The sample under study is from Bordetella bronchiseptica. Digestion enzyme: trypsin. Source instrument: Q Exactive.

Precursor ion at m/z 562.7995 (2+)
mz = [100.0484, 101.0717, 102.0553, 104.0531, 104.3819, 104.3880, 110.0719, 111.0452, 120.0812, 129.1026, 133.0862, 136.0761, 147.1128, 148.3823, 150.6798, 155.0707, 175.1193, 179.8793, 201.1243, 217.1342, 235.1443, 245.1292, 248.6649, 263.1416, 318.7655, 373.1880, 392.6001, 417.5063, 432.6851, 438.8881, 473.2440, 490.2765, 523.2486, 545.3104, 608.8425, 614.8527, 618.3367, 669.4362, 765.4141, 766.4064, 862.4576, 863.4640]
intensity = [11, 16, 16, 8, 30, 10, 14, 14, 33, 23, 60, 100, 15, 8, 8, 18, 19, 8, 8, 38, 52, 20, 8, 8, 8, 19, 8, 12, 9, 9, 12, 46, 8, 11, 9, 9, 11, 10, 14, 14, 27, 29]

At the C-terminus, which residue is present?
The residue is arginine (R).

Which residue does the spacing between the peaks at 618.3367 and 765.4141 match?
With a residue mass of 147.0684, phenylalanine (F) matches the gap of 147.0774.

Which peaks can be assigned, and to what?
y1 at 175.1193 | y4 at 490.2765 | y5 at 618.3367 | y6 at 765.4141 | y7 at 862.4576 | b2 at 263.1416 | y4-NH3 at 473.2440 | b2-H2O at 245.1292 | a2 at 235.1443 | PFQ internal at 373.1880 | Q immonium at 101.0717 | F immonium at 120.0812 | Y immonium at 136.0761 | y7 isotope at 863.4640

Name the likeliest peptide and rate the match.
YVPFQPFAR (0.99)

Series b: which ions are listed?
b2.

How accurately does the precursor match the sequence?
The computed m/z is 562.7980; the error is therefore +2.6 ppm.